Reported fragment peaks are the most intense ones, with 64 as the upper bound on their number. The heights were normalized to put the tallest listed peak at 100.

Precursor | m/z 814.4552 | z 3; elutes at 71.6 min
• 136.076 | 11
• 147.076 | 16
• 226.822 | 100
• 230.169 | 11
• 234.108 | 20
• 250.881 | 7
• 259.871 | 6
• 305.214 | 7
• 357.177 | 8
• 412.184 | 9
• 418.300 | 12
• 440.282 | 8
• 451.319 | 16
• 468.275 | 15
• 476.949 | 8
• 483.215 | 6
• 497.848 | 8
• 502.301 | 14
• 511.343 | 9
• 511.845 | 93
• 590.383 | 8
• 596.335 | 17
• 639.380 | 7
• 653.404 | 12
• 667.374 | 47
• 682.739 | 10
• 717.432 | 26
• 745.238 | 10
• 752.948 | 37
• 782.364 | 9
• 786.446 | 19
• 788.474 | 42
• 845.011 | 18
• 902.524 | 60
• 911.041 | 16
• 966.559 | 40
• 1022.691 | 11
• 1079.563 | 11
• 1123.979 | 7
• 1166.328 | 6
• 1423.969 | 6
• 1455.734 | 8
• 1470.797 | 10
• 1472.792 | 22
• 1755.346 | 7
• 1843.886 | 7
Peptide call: (tmtpro)-ATLK(tmtpro)PEGQAALDQLYSQ
Confidence in the match: 0.99
Monoisotopic mass: 2440.3459 Da
Precursor mass error: -0.9 ppm
Cleavages seen: 11 of 16
Precursor neutral mass: 2440.344 Da
Specificity: one end was not made by the enzyme
Order not shown by the fragments: A1-L3, P5-G7, L14-Y15
Fragment annotation: {"511.845": "b4++", "902.524": "b12++", "788.474": "b10++", "966.559": "b13++", "752.948": "b9++", "717.432": "b8++", "234.108": "y2", "845.011": "b11++", "147.076": "y1", "653.404": "b7++", "1022.691": "b4", "136.076": "immonium Y", "412.184": "internal-PEGQ", "357.177": "internal-LDQ", "590.383": "b3", "305.214": "whole tag"}

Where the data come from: Digestion was done with trypsin. Instrument for these spectra: Orbitrap Fusion Lumos.